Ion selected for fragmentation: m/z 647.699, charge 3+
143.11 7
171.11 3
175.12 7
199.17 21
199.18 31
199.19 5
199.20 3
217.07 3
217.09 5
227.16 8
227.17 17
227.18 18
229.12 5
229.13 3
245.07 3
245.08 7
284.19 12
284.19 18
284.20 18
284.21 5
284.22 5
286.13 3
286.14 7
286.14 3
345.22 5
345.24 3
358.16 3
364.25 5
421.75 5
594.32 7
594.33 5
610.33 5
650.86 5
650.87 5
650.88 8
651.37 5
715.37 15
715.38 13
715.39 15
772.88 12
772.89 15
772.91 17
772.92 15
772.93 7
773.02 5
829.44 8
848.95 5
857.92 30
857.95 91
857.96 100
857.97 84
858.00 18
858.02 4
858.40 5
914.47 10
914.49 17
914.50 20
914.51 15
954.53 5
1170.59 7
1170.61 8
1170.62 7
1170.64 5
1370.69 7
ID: ILGLDELSEEDRLIVAR (prob. 0.99)
Modified residues: none
Molecular formula: C84H145N23O29
Monoisotopic mass: 1940.0579 Da
Intensity explained: 30%
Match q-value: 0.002
Source protein: ATP synthase subunit beta, chloroplastic (atpB, P06541)
Species: Chlamydomonas reinhardtii
Measured neutral mass: 1940.075 Da
Termini: one end was not made by the enzyme
Residues the ladder does not order: S8-D11, L13-A16
Interpreted peaks:
143.11 7 ?
171.11 3 ?
175.12 7 y1
199.17 21 ?
199.18 31 ?
199.19 5 ?
199.20 3 ?
217.07 3 ?
217.09 5 ?
227.16 8 ?
227.17 17 ?
227.18 18 b2
229.12 5 ?
229.13 3 y2-NH3
245.07 3 ?
245.08 7 ?
284.19 12 ?
284.19 18 b3
284.20 18 ?
284.21 5 ?
284.22 5 ?
286.13 3 ?
286.14 7 GLD internal
286.14 3 ?
345.22 5 ?
345.24 3 ?
358.16 3 LDE internal
364.25 5 y6^2+
421.75 5 ?
594.32 7 y10^2+
594.33 5 ?
610.33 5 ?
650.86 5 ?
650.87 5 y11^2+
650.88 8 ?
651.37 5 y11^2+ isotope
715.37 15 ?
715.38 13 y12^2+
715.39 15 ?
772.88 12 ?
772.89 15 y13^2+
772.91 17 ?
772.92 15 ?
772.93 7 ?
773.02 5 ?
829.44 8 y14^2+
848.95 5 y15-H2O^2+
857.92 30 ?
857.95 91 y15^2+
857.96 100 ?
857.97 84 ?
858.00 18 ?
858.02 4 ?
858.40 5 ?
914.47 10 ?
914.49 17 y16^2+
914.50 20 ?
914.51 15 ?
954.53 5 y8-NH3
1170.59 7 ?
1170.61 8 y10-NH3
1170.62 7 ?
1170.64 5 ?
1370.69 7 b12

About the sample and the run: Organism(s): Chlamydomonas reinhardtii. Digestion: trypsin. The instrument used was TripleTOF 5600.